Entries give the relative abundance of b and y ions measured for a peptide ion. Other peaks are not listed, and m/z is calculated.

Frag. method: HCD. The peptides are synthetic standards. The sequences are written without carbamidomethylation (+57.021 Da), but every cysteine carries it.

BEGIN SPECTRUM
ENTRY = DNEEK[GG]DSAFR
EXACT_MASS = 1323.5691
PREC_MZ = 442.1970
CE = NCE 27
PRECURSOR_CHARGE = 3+
Ion m/z	abundance	label
175.119	28	y1
230.077	46	b2
240.632	9	y4^2
322.187	77	y2
359.120	12	b3
393.224	74	y3
419.214	24	y6^2
480.257	100	y4
483.736	6	y7^2
488.162	7	b4
548.257	11	y8^2
595.283	94	y5
837.421	6	y6
END SPECTRUM

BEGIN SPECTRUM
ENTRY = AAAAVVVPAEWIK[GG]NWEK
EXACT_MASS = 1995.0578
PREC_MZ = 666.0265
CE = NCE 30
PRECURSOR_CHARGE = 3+
Ion m/z	abundance	label
143.081	32	b2
147.113	4	y1
214.119	37	b3
276.155	3	y2
285.156	26	b4
384.224	11	b5
462.235	3	y3
483.293	5	b6
559.293	2	y7^2
576.278	8	y4
582.361	1	b7
623.814	1	y8^2
659.333	2	y9^2
707.859	100	y10^2
757.394	23	y11^2
806.928	3	y12^2
818.416	14	y5
856.462	2	y13^2
931.500	9	y6
1117.579	8	y7
1246.621	5	y8
1317.659	3	y9
1414.711	23	y10
1513.780	1	y11
END SPECTRUM

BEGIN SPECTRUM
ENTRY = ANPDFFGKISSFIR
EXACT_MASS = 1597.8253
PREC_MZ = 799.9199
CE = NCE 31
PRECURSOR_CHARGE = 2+
Ion m/z	abundance	label
175.119	20	y1
288.203	8	y2
435.271	7	y3
522.303	21	y4
527.806	3	y9^2
601.340	4	y10^2
609.336	71	y5
658.854	9	y11^2
707.380	11	y12^2
722.420	66	y6
764.401	100	y13^2
877.420	19	b8
907.536	3	y8
990.504	21	b9
1054.604	2	y9
1077.536	5	b10
1164.568	3	b11
1311.637	3	b12
1316.700	10	y11
1424.721	3	b13
END SPECTRUM

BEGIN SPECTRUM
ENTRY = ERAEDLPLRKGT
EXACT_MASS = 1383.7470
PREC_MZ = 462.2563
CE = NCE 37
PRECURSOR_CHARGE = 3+
Ion m/z	abundance	label
120.066	3	y1
286.151	3	b2
305.182	2	y3
336.214	22	y6^2
357.188	2	b3
392.756	3	y7^2
461.283	6	y4
486.231	8	b4
574.367	19	y5
601.258	100	b5
604.841	2	b10^2
633.352	2	b11^2
671.420	50	y6
714.342	9	b6
END SPECTRUM

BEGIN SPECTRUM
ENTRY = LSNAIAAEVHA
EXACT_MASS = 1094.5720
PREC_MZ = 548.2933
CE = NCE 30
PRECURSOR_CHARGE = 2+
Ion m/z	abundance	label
201.123	56	b2
227.114	9	y2
315.166	32	b3
386.203	33	b4
391.214	4	y8^2
455.225	5	y4
526.262	4	y5
597.299	17	y6
710.383	100	y7
781.420	47	y8
895.463	41	y9
982.495	33	y10
END SPECTRUM

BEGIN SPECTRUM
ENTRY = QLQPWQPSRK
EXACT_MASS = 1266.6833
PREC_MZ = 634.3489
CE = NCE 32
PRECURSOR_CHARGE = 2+
Ion m/z	abundance	label
147.113	1	y1
242.150	15	b2
303.214	1	y2
370.208	15	b3
449.748	14	y7^2
487.299	34	y4
513.778	1	y8^2
561.296	5	b9^2
615.357	11	y5
801.437	8	y6
898.489	100	y7
1026.548	18	y8
1139.632	2	y9
END SPECTRUM